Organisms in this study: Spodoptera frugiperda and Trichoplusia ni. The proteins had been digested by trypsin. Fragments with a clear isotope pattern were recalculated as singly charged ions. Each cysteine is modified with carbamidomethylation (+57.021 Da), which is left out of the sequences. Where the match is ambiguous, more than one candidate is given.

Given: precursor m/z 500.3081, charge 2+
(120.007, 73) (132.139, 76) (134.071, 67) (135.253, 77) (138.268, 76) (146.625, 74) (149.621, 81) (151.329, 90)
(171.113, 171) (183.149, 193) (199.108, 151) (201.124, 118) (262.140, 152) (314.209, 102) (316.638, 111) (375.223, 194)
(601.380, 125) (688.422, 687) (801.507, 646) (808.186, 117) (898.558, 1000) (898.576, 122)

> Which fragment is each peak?
y2: 262.140
y3: 375.223
y6: 688.422
y7: 801.507
y8: 898.558
b2: 199.108
a2: 171.113
internal-LS: 201.124
internal-LSL: 314.209

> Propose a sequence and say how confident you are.
TPLSLLLDK
How sure: 99%
Next best: n/a

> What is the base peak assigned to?
m/z 898.558 is due to y8, that is, the last 8 residues (PLSLLLDK), charge 1+.

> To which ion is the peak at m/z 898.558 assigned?
Assignment for m/z 898.558: y8, i.e. the last 8 residues (PLSLLLDK), charge 1+.